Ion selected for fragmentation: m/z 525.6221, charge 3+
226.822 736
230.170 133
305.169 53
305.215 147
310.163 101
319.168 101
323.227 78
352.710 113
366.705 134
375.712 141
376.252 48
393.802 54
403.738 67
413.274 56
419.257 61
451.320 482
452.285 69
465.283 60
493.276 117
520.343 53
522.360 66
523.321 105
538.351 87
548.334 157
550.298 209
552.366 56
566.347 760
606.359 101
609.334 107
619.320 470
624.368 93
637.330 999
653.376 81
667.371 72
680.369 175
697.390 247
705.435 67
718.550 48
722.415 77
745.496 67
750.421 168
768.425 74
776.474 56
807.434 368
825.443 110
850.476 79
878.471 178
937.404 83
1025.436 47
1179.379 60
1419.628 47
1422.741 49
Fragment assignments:
305.22: intact tag
375.71: y4-H2O(2+)
451.32: y1
465.28: a2
493.28: b2
548.33: y2-H2O
550.30: b3
566.35: y2
609.33: a4
619.32: b4-H2O
637.33: b4
697.39: y3
722.42: a5
750.42: b5
768.43: y4
807.43: b6
825.44: y5
850.48: a7
878.47: b7
Leading candidate: [+304.2071]-GMGSLGAMS[+27.9949]K[+304.2071]
Posterior probability: 90%
Lower-ranked matches: none close
Elemental formula: C54[13C]14H117N13[15N]4O20S2 | Monoisotopic mass: 1573.8453 Da | Precursor error: -0.5 ppm | Cleavages seen: 8 of 9 | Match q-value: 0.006 | Source protein: Inosine-5'-monophosphate dehydrogenase (guaB, Q6MLD1) | Location: 385-394 | Organism: Bdellovibrio bacteriovorus | Neutral mass: 1573.844 Da | Residues whose order the peaks leave open: G1-M2

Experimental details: The sample was digested using trypsin. The instrument in this experiment was Orbitrap Fusion Lumos.